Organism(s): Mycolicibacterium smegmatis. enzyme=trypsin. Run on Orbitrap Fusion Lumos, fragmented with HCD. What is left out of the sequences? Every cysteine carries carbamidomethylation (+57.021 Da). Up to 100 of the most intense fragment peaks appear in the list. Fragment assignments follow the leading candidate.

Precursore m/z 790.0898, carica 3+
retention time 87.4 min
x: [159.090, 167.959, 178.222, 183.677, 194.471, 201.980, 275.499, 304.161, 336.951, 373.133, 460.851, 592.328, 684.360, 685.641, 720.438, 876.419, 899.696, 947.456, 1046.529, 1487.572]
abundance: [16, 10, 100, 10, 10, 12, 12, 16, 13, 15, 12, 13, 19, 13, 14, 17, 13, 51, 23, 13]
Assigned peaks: 304.161 y2; 373.133 b4; 684.360 b7; 876.419 y7; 947.456 y8; 1046.529 y9
Candidate peptides:
* ADADVIVVGAGLAGLVAACELVER	90%
PTMs: only the fixed ones | Matched intensity: 35% | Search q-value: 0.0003 | Protein's organism: Mycolicibacterium smegmatis